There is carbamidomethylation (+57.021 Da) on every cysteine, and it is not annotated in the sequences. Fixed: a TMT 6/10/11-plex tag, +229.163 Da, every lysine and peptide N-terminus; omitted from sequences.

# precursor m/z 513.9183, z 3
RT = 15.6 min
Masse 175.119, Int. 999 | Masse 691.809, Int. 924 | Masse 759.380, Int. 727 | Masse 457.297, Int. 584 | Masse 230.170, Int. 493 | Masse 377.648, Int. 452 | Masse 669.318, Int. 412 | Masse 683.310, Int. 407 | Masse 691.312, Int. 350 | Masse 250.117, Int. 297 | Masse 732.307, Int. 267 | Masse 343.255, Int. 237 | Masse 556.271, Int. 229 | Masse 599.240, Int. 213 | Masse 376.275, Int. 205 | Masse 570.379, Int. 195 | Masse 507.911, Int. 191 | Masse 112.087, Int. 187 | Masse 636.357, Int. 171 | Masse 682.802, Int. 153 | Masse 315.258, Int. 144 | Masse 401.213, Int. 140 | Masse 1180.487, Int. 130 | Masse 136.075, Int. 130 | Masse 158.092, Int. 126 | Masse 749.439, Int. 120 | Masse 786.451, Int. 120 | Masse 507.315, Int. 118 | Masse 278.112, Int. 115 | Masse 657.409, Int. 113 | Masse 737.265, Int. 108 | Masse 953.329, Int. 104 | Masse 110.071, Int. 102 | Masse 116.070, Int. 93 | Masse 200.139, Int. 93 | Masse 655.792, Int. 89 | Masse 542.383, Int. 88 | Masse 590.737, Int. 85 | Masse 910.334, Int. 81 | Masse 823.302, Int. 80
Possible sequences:
* INISEGNCPER plus a sodium ion in place of a proton (+21.982 Da), site not determined: good, 90%
Ions assigned:
* 112.087 = imm R-NH3
* 158.092 = y1-NH3
* 175.119 = y1
* 230.170 = whole tag
* 315.258 = a1
* 343.255 = b1
* 401.213 = y3
* 457.297 = b2
* 507.911 = prec-H2O+++
* 542.383 = a3
* 570.379 = b3
* 590.737 = y10-NH3++
* 657.409 = b4
* 732.307 = y6
* 953.329 = y8-NH3

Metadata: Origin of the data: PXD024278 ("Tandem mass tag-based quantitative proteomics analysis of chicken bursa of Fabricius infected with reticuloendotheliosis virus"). Species of origin: Gallus gallus. The sample: strain: specific-pathogen-free chicken; material: bursa of Fabricius; fraction: 5. Proteins were subjected to digestion with trypsin. The measurements used Q Exactive Plus as the mass spectrometer and HCD for fragmentation.